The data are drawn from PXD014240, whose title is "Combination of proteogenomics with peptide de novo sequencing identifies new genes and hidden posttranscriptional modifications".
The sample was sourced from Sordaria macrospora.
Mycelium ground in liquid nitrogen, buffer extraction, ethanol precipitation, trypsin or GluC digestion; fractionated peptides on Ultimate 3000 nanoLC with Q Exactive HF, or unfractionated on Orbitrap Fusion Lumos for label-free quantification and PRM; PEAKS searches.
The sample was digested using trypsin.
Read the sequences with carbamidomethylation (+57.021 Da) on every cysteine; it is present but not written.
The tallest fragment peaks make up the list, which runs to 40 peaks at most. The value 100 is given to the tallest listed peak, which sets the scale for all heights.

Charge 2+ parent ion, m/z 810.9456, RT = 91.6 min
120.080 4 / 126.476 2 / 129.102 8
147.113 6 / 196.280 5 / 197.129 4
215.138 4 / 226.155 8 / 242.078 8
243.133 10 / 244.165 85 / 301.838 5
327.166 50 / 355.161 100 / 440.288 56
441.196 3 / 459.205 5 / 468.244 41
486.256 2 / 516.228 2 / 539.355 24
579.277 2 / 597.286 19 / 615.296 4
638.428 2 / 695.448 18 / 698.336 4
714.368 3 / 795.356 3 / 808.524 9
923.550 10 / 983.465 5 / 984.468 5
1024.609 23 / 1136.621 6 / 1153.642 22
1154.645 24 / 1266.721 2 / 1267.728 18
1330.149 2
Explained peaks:
y1-H2O 129.10
y1 147.11
int VP 197.13
int IE-CO 215.14
y2-H2O 226.16
b3 242.08
int IE 243.13
y2 244.17
a4 327.17
b4 355.16
y4 440.29
int IETD 459.21
b5 468.24
y5 539.36
b6-H2O 579.28
b6 597.29
y6 638.43
y7 695.45
b7 698.34
b8-H2O 795.36
y8 808.52
y9 923.55
b10 983.47
b10 iso1 984.47
y10 1024.61
y11-NH3 1136.62
y11 1153.64
y11 iso1 1154.65
y12 1266.72
Top hit: SN[Ammonia-loss]GIIETDLGVVPVPK
Confidence in the match: 70%
Observed mass: 1619.877 Da